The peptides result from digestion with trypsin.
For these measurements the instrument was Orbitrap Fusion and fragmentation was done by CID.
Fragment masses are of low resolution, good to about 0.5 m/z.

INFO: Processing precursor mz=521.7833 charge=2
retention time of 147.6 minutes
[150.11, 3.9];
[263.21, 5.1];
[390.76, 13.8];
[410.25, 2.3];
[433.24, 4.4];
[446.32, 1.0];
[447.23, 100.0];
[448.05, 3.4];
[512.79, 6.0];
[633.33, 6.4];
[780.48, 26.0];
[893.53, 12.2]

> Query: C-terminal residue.
M, that is, methionine.

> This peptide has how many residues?
7 residues long.

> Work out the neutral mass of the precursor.
M = (m/z − 1.00728) × 2 = 1041.552 Da.

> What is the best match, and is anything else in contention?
{"[TMT6plex]-GFAQFIM": "99%"}

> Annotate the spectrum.
y1 = 150.11, y2 = 263.21, y3 = 410.25, b4 = 633.33, b5 = 780.48, b6 = 893.53, precursor-H2O++ = 512.79

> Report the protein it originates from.
Elongation factor 2 (PAPYR_8680, A0ABQ8UCI6), residues 333 to 339; number of other genes with the same peptide: 1.

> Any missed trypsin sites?
None present.

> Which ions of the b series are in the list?
b4, b5 and b6.

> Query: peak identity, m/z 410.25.
The annotation at m/z 410.25 is y3, which stands for the last 3 residues (FIM), charge 1+.